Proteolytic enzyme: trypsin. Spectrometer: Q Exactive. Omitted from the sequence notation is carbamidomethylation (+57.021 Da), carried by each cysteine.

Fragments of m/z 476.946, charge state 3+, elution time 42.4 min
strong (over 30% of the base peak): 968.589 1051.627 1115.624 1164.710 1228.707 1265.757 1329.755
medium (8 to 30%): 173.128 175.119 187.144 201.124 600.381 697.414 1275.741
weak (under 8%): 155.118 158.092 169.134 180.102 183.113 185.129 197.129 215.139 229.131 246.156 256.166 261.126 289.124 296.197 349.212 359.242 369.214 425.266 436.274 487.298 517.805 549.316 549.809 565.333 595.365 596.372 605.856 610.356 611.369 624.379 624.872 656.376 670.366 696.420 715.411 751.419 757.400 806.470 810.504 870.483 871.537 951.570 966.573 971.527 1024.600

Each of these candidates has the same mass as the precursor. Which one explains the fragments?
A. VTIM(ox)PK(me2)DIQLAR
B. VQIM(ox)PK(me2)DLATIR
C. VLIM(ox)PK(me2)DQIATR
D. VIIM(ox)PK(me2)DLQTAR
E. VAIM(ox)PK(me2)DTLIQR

It is A, VTIM(ox)PK(me2)DIQLAR. Counting the matched b and y ions gives 13 for A, 2 for B, 2 for C, 3 for D and 2 for E.

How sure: 85%
Annotation: 158.092 (y1-NH3+), 173.128 (a2+), 175.119 (y1+), 183.113 (b2-H2O+), 185.129 (int. LA), 187.144 (int. TI-CO), 197.129 (int. TI-H2O), 201.124 (b2+), 215.139 (int. TI), 229.131 (y2-NH3+), 246.156 (y2+), 261.126 (int. IM(ox)), 296.197 (b3-H2O+), 359.242 (y3+), 369.214 (int. PK(me2)D), 436.274 (y7++), 487.298 (y4+), 549.316 (y9-H2O++), 549.809 (y9-NH3++), 600.381 (y5+), 605.856 (y10-H2O++), 610.356 (int. PK(me2)DIQ), 656.376 (y11-H2O++), 696.420 (b6-H2O+), 715.411 (y6+), 871.537 (y7+), 951.570 (y8-NH3+), 968.589 (y8+), 1051.627 (y9-CH4SO+), 1115.624 (y9+), 1164.710 (y10-CH4SO+), 1228.707 (y10+), 1265.757 (y11-CH4SO+), 1329.755 (y11+)